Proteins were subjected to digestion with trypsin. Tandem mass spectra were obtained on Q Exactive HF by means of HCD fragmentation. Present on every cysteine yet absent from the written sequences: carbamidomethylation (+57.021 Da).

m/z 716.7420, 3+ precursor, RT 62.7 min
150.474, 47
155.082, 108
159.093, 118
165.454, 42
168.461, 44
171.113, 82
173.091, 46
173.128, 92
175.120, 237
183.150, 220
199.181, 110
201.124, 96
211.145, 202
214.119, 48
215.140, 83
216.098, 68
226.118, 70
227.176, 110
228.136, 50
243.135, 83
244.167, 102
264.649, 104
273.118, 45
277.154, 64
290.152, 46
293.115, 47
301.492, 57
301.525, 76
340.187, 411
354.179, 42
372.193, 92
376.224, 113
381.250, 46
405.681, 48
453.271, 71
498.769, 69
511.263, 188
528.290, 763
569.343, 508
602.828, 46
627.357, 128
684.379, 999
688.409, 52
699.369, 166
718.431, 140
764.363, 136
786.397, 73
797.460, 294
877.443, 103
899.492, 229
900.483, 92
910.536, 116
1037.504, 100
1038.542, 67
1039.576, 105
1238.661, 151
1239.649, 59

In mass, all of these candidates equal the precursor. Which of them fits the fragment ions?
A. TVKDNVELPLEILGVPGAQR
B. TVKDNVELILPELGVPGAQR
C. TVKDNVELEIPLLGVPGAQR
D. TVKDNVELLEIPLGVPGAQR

The answer is A, TVKDNVELPLEILGVPGAQR.

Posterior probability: 99%
Peak annotations:
* 155.082 = internal-PG
* 171.113 = internal-LG
* 173.128 = a2
* 175.120 = y1
* 183.150 = internal-LP-CO
* 199.181 = internal-IL-CO
* 201.124 = b2
* 211.145 = internal-LP
* 214.119 = internal-NV
* 215.140 = internal-EL-CO
* 226.118 = internal-PGA
* 227.176 = internal-IL
* 243.135 = internal-EL
* 264.649 = y5++
* 340.187 = internal-ELP
* 354.179 = internal-PGAQ
* 453.271 = internal-ELPL
* 498.769 = b9++
* 511.263 = y5-NH3
* 528.290 = y5
* 627.357 = y6
* 684.379 = y7
* 786.397 = b7
* 797.460 = y8
* 899.492 = b8
* 910.536 = y9
* 1039.576 = y10
* 1238.661 = b11